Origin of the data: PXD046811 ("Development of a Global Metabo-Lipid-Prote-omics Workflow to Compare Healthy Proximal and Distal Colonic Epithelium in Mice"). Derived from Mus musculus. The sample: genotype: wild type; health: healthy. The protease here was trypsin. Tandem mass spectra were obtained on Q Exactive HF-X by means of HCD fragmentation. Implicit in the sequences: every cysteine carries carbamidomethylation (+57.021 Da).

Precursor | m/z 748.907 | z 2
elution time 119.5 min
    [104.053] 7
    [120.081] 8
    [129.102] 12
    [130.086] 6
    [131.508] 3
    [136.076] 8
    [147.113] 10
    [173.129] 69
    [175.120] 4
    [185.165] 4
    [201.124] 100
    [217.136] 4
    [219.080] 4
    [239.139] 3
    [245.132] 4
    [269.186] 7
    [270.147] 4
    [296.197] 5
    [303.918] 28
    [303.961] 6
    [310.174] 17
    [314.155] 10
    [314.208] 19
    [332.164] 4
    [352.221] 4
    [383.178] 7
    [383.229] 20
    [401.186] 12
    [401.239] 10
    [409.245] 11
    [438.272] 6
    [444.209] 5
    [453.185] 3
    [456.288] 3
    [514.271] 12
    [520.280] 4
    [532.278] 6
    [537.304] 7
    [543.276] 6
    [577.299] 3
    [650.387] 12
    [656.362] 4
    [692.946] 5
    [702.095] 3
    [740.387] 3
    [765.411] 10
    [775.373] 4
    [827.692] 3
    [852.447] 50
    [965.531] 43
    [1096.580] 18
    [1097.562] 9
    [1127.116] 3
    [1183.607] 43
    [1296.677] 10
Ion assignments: y1 +K = 147.113, y2 +Y = 310.174, y3 +V = 409.245, y4 +Q = 537.304, y5 +L = 650.387, y6 +D = 765.411, y7 +S = 852.447, y8 +L = 965.531, y9 +M = 1096.580, y10 +S = 1183.607, y11 +L = 1296.677, b2 +SL = 201.124, b3 +L = 314.208, b4 +S = 401.239, b5 +M = 532.278, y1-H2O = 129.102, y1-NH3 = 130.086, y4-NH3 = 520.280, b3-H2O = 296.197, b4-H2O = 383.229, b5-H2O = 514.271, a2 = 173.129, prec-NH3++ = 740.387, int(ML-CO) = 217.136, int(SM) = 219.080, int(ML) = 245.132, int(LSM-H2O) = 314.155, int(LSM) = 332.164, int(SDLQ) = 444.209, imm M = 104.053, imm Y = 136.076
Peptide: SLLSMLSDLQVYK, confident, 99%
Modified residues: none
Matched intensity: 79%
Protein: Cullin-4A (Cul4a, Q3TCH7)
Protein's organism: Mus musculus
Neutral mass: 1495.799 Da
Residues whose order the peaks leave open: S1-L2